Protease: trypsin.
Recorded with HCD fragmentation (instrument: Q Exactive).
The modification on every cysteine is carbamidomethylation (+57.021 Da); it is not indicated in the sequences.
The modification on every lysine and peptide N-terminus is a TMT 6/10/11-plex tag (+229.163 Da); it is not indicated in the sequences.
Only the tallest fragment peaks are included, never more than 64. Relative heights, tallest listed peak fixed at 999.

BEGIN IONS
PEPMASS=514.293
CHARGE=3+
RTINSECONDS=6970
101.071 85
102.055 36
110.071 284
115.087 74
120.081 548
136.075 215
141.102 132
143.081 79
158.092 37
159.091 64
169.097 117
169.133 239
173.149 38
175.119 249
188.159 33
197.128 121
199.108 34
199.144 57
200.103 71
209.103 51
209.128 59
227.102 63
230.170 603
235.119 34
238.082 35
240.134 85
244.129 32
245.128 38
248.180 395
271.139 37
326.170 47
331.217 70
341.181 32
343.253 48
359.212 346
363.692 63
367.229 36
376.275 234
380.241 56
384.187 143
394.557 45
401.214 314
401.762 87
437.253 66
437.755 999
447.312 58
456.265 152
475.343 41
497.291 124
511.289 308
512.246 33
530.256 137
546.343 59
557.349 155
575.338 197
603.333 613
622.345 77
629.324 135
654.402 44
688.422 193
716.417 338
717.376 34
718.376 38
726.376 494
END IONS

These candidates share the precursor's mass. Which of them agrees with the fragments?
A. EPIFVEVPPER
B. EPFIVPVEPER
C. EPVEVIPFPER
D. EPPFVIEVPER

Option B.

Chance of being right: 0.90
Explained peaks: 102.055: immonium E; 120.081: immonium F; 158.092: y1-NH3; 175.119: y1; 230.170: intact tag; 326.170: int PVE; 331.217: a1; 359.212: b1; 363.692: y6^2; 384.187: y3-NH3; 401.214: y3; 456.265: b2; 512.246: y4-H2O; 530.256: y4; 575.338: a3; 603.333: b3; 629.324: y5; 688.422: a4; 716.417: b4; 726.376: y6